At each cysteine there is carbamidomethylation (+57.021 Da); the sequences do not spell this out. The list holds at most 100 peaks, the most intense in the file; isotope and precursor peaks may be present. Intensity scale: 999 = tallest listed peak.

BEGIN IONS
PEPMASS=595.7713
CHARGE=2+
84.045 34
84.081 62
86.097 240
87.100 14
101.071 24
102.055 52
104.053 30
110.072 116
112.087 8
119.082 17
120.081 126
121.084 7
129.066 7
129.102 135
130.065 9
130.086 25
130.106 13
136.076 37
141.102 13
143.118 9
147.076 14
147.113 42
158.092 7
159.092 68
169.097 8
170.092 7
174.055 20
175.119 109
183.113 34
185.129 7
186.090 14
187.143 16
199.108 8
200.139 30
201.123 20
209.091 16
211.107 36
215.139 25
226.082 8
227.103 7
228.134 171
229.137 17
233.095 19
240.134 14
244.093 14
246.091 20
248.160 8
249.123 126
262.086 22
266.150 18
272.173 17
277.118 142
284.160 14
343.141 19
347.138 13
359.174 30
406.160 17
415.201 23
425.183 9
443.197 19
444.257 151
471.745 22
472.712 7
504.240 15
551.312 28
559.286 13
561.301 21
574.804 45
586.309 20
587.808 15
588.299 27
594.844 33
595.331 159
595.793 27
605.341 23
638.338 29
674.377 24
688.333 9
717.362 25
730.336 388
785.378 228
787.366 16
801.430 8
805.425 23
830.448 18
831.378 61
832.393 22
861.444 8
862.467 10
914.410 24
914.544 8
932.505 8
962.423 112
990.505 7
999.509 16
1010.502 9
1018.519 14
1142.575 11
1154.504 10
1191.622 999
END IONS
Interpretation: FEEPEDPATR
How sure: firm, 98%
Elemental formula: C51H75N13O20
Calculated monoisotopic mass: 1189.5251 Da
Error: +2.4 ppm
Intensity explained: 21%
Bonds covered: 6 of 9
Labelled peaks: 84.045 = immonium E-H2O, 102.055 = immonium E, 112.087 = immonium R-NH3, 120.081 = immonium F, 121.084 = immonium F M+1, 158.092 = y1-NH3+, 175.119 = y1+, 249.123 = a2+, 277.118 = b2+, 406.160 = b3+, 444.257 = y4+, 559.286 = y5+, 688.333 = y6+, 785.378 = y7+

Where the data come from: The sample was prepared from Nematostella vectensis. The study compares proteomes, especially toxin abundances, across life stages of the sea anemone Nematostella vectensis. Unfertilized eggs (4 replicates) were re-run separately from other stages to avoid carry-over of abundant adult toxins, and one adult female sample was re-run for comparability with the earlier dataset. Peptides were generated by digestion with trypsin. Which instrument? Q Exactive. Fragments with a clear isotope pattern were recalculated as singly charged ions.